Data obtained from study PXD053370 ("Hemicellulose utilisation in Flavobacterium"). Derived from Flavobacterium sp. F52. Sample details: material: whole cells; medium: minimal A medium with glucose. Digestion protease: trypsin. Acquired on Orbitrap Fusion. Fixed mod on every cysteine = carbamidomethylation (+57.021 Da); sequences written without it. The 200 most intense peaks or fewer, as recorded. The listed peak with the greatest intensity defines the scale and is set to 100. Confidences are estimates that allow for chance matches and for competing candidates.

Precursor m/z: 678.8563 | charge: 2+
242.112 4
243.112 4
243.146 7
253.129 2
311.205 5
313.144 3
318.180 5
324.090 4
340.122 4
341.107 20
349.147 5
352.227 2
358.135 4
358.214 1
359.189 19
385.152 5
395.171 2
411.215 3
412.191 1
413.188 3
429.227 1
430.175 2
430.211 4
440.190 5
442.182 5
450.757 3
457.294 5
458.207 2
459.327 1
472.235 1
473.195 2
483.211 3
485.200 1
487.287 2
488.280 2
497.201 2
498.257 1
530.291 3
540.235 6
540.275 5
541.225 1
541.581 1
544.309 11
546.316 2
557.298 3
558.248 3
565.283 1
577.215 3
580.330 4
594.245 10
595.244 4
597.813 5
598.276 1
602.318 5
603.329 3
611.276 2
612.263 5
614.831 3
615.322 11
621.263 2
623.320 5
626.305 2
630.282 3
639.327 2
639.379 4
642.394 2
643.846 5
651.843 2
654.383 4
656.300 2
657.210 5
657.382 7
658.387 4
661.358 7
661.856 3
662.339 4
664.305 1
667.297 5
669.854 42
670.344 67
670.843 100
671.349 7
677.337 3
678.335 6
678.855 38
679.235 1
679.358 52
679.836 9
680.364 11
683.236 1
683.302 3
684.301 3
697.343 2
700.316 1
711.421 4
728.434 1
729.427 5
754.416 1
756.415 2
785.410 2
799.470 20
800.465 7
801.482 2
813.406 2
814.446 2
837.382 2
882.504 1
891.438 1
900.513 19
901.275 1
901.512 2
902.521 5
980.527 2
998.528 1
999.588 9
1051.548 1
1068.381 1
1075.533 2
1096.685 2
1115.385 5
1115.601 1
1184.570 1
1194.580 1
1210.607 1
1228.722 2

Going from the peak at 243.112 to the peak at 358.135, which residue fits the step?
The separation is 115.023, consistent with aspartate (D) at residue mass 115.027.

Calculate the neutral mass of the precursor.
Neutral mass = 2 × (m/z − 1.00728) = 1355.698 Da.

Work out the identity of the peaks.
y_3+ (359.19); y_4+ (487.29); y_5+ (544.31); y_6+ (657.38); y_7+ (728.43); y_8+ (799.47); y_9+ (900.51); y_9++ (450.76); y_10+ (999.59); y_12++ (614.83); b_2+ (243.11); b_3+ (358.14); b_5+ (558.25); b_7+ (700.32); b_8+ (813.41); b_10+ (998.53); b_12+ (1210.61); y_6-H2O+ (639.38); y_9-H2O+ (882.50); b_3-H2O+ (340.12); b_3-NH3+ (341.11); b_5-H2O+ (540.24); b_5-NH3+ (541.23); b_6-H2O+ (611.28); b_6-NH3+ (612.26); b_7-NH3+ (683.30); b_10-H2O+ (980.53); a_8+ (785.41); precursor-H2O++ (669.85); precursor-NH3++ (670.34); precursor++ (678.86); y_6+ M+1 (658.39); precursor-NH3++ M+1 (670.84); precursor-NH3++ M+2 (671.35); precursor++ M+1 (679.36); y_9+ M+1 (901.51)

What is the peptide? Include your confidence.
QNDVTAALGKPDK
How sure: confident, 99%

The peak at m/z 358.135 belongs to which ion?
Assignment for m/z 358.135: b_3+, i.e. the first 3 residues (QND), charge 1+.